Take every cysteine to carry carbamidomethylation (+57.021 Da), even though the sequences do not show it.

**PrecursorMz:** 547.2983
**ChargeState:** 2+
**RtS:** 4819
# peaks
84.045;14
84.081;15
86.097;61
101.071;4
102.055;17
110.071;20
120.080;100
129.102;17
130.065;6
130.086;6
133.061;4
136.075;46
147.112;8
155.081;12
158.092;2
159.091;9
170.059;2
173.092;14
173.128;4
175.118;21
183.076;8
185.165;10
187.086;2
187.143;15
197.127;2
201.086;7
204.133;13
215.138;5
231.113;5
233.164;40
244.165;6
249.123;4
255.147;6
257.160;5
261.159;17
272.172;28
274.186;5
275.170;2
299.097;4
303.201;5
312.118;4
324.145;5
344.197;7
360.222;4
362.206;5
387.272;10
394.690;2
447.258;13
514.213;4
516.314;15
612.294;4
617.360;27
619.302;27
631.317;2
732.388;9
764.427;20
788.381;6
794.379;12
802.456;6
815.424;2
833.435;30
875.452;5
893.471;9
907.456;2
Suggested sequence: FLTLGDSGVGK (99%)
Mass error: +0.5 ppm; Bond coverage: 8 of 10; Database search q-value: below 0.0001; From protein: RAB27A (MEDL_12951, A0A8S3QU58); Taxon: Mytilus edulis; Neutral mass: 1092.582 Da; Order taken from the database: F1-L2, G5-D6
Assignments:
147.112 y1
204.133 y2
303.201 y3
360.222 y4
447.258 y5
619.302 y7
732.388 y8
833.435 y9
261.159 b2
362.206 b3
129.102 y1-H2O
130.086 y1-NH3
815.424 y9-H2O
344.197 b3-H2O
233.164 a2
187.143 int. LT-CO
197.127 int. LT-H2O
215.138 int. LT
84.081 Imm-K-NH3
86.097 Imm-L/I
120.080 Imm-F
Probable co-eluting peptide: EAEFTELVR/2 at m/z 547.28, with y1 175.118, b2 201.086, y2 274.186, y3 387.272, y4 516.314, y5 617.360, y6 764.427, y7 893.471

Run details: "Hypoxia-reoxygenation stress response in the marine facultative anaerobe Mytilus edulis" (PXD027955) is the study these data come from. The sample derives from Mytilus edulis. Sample details: material: digestive gland mitochondria; extract: phosphoprotein enrichment; treatment: normoxic control. Protease used: trypsin. Tandem mass spectra were obtained on Q Exactive.